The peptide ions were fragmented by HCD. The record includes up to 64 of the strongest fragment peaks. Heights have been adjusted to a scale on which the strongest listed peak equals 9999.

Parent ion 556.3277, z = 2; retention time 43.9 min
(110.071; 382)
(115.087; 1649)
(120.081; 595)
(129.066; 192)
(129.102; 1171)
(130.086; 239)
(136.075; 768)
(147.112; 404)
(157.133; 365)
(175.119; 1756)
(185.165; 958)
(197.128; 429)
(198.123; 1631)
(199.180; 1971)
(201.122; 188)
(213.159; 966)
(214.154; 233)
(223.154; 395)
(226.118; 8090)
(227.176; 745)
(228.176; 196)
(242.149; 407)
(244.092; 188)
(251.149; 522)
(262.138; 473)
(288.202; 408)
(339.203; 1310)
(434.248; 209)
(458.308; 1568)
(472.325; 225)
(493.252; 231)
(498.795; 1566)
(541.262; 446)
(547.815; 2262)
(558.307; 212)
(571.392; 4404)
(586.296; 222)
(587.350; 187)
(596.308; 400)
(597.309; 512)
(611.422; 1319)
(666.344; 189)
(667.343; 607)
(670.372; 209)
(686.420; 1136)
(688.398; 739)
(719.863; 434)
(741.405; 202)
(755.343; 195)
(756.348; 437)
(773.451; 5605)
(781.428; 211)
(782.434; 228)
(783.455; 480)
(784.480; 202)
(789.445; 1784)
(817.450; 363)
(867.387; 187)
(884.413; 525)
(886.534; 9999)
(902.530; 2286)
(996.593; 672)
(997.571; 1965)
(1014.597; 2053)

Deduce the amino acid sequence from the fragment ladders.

The precursor appears at m/z 556.3277 with charge 2+; its neutral mass is 1110.641 Da.

We read the y series from the C-terminus, starting from water plus a proton (19.018):
y1 175.119: +156.101 = R
y2 288.202: +113.083 = L/I
y4 458.308: +170.106 = a gap consistent with A + V, or G + L/I
y5 571.392: +113.084 = L/I
y6 686.420: +115.028 = D
y7 773.451: +87.031 = S
y8 886.534: +113.083 = L/I
y9 1014.597: +128.063 = Q
From the end of the y ladder to the whole peptide (MH+): 97.05 = P

b series, read from the N-terminus, starting from a proton (1.007):
b2 226.118: +225.111 = a gap consistent with P + Q
b3 339.203: +113.085 = L/I
b5 541.262: +202.059 = a gap consistent with A + M, or D + S

Reading, N- to C-terminus: PQLSDL[170.106 Da]LR (unresolved stretches are given as masses). Any L could be I.

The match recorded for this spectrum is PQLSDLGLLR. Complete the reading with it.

Gap 170.106 -> GL (170.106)
The whole peptide comes to 1110.640 Da, against 1110.641 measured.

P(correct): 99%
Explained peaks:
mz,ion
175.119,y1
288.202,y2
458.308,y4
571.392,y5
686.420,y6
773.451,y7
886.534,y8
1014.597,y9
226.118,b2
339.203,b3
541.262,b5
997.571,y9-17
498.795,y9-18(2+)
198.123,a2
547.815,precursor-17(2+)
199.180,int. LL-28
201.122,int. LS
214.154,int. QL-28
227.176,int. LL
242.149,int. QL